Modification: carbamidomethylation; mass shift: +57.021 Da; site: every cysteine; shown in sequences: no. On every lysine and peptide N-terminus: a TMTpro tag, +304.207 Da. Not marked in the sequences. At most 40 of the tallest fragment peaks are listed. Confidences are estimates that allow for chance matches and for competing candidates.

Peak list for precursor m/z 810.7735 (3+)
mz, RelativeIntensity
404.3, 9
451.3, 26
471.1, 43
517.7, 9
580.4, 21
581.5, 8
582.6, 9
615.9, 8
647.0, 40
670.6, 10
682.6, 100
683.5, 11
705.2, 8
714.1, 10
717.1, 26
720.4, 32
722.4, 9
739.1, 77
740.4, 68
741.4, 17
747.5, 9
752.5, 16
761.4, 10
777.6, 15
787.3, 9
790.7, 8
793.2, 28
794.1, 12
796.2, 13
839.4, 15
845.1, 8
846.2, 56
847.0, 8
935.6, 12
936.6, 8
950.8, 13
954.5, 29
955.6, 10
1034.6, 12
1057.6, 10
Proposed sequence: VFVGEVVEEALDVCEK (confidence 99%)
Molecular formula: C96[13C]14H178N20[15N]4O34S
Monoisotopic mass: 2429.3009 Da
Precursor error: -0.9 ppm
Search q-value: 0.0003
Species: Homo sapiens
Measured neutral mass: 2429.299 Da
Annotated peaks: b1 at 404.3, y1 at 451.3, y2 at 580.4, y2 13C at 581.5, b8(2+) at 582.6, b9(2+) at 647.0, b10(2+) at 682.6, y3-18 at 722.4, b11(2+) at 739.1, y3 at 740.4, y3 13C at 741.4, y4 at 839.4, b13(2+) at 846.2, b6 at 935.6, b6 13C at 936.6, y5 at 954.5, y5 13C at 955.6, b7 at 1034.6

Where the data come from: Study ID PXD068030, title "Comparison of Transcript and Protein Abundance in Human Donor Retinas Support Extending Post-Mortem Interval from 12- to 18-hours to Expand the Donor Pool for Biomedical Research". Taxon: Homo sapiens. Sample conditions: material: retina (macular punch inferior to fovea); mixed in multiplex: post-mortem interval 12 h and 18 h, 7 donors; fraction: high pH fraction 23% acetonitrile. Enzyme used for proteolysis: trypsin. Instrument: Orbitrap Eclipse; fragmentation: CID. Fragment m/z values are accurate only to about 0.5.